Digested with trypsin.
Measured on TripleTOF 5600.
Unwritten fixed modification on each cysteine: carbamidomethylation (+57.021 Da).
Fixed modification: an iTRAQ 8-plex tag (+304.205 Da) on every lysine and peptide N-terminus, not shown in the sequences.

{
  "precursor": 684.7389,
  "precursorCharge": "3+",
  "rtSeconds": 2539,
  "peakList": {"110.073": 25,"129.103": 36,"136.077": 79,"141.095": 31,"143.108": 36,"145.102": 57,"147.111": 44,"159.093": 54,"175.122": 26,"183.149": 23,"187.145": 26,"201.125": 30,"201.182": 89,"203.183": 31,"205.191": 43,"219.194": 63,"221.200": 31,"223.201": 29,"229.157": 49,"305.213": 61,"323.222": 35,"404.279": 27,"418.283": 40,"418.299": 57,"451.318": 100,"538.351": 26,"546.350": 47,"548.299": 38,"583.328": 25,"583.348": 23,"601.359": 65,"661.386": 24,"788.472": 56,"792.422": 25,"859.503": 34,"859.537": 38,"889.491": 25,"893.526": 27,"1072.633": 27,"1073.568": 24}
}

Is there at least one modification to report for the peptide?
No.

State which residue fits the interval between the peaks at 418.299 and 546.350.
The peaks are 128.051 apart, matching glutamine (Q) with residue mass 128.059.

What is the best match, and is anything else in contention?
LQLEAVNITDLSK (high, 99%)

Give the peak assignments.
451.318 -> y1 | 538.351 -> y2 | 418.299 -> b1 | 546.350 -> b2 | 788.472 -> b4 | 859.503 -> b5 | 1072.633 -> b7 | 305.213 -> whole tag

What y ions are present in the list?
y1 and y2.

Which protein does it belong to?
Interleukin-1 (LOC101096719, A0ABI7W5A8), residues 121 to 133.

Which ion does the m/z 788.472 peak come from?
At m/z 788.472: b4, corresponding to the first 4 residues (LQLE), charge 1+.